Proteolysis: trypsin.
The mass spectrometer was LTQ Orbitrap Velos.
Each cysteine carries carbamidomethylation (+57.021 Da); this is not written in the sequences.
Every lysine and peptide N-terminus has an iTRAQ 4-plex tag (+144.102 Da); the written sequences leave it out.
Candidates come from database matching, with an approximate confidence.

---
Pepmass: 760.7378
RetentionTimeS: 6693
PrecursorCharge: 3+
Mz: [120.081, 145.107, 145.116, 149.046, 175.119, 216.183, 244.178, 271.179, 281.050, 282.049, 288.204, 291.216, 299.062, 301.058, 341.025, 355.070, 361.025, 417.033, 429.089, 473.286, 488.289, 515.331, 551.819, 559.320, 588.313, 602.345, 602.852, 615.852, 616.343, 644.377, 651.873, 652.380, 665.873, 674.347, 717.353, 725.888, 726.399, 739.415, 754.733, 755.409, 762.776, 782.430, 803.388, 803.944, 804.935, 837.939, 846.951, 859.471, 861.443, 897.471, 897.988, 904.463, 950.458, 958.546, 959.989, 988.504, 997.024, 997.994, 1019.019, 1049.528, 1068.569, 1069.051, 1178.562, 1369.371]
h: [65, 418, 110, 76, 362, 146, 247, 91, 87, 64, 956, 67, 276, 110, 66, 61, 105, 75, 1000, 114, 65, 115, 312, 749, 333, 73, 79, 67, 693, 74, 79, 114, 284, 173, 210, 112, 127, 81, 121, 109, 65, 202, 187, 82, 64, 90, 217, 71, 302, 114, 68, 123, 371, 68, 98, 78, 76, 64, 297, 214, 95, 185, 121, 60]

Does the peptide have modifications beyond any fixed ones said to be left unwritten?
The answer is no.

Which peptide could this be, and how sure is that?
1. VTQDELKEVFEDAAEIR	0.99

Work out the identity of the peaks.
ion	m/z
y1+	175.119
y2+	288.204
y5+	559.320
y6+	674.347
y7+	803.388
y8+	950.458
y9+	1049.528
y10+	1178.562
y11++	725.888
y12++	782.430
y13++	846.951
y14++	904.463
y16++	1019.019
b1+	244.178
b3+	473.286
b4+	588.313
b5+	717.353
b7++	551.819
b8++	616.343
b9++	665.873
b10++	739.415
b12++	861.443
y2-NH3+	271.179
y13-H2O++	837.939
y15-NH3++	959.989
a1+	216.183
p-H2O+++	754.733
ELK internal	515.331
ELKE internal	644.377
immonium F	120.081

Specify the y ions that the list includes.
y1, y2, y5, y6, y7, y8, y9, y10, y11, y12, y13, y14 and y16.

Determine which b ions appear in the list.
b1, b3, b4, b5, b7, b8, b9, b10 and b12.

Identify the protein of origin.
Nucleolin (NCL, P19338), residues 404 to 420.